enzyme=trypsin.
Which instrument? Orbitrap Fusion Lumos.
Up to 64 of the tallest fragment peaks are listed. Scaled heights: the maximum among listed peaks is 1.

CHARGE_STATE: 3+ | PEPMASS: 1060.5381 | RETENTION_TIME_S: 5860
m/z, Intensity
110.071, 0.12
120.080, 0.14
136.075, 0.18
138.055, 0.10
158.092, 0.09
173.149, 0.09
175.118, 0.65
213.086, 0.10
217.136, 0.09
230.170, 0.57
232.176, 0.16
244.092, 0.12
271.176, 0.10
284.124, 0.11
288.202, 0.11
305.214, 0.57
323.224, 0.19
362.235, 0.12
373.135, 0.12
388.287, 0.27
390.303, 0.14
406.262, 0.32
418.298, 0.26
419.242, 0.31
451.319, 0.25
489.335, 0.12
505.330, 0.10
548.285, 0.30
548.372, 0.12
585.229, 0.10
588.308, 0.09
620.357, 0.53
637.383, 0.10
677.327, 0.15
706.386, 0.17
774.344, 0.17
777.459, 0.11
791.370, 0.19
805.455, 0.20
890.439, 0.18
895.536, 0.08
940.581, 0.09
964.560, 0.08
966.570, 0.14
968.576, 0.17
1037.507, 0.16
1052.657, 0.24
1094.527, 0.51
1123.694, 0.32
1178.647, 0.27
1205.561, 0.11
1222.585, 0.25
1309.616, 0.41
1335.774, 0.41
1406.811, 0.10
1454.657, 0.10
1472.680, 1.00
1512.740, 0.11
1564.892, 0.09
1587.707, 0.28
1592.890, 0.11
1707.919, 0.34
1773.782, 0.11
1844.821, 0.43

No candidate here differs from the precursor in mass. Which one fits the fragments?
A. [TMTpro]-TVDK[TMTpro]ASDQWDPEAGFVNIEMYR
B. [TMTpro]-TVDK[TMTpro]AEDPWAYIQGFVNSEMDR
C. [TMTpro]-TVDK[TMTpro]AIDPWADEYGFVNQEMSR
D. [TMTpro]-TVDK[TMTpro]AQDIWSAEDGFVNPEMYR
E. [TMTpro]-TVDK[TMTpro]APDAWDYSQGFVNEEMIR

[TMTpro]-TVDK[TMTpro]APDAWDYSQGFVNEEMIR (E).

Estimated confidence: very strong
Ion assignments: 175.118 -> y1; 288.202 -> y2; 419.242 -> y3; 548.285 -> y4; 677.327 -> y5; 791.370 -> y6; 890.439 -> y7; 1037.507 -> y8; 1094.527 -> y9; 1222.585 -> y10; 1309.616 -> y11; 1472.680 -> y12; 1587.707 -> y13; 1773.782 -> y14; 1844.821 -> y15; 406.262 -> b1; 505.330 -> b2; 620.357 -> b3; 1052.657 -> b4; 1123.694 -> b5; 1335.774 -> b7; 1406.811 -> b8; 1592.890 -> b9; 1707.919 -> b10; 158.092 -> y1-17; 271.176 -> y2-17; 774.344 -> y6-17; 1205.561 -> y10-17; 1454.657 -> y12-18; 1564.892 -> a9; 213.086 -> internal PD; 244.092 -> internal NE; 284.124 -> internal APD; 373.135 -> internal NEE; 585.229 -> internal PDAWD; 120.080 -> imm F; 136.075 -> imm Y; 305.214 -> cleaved tag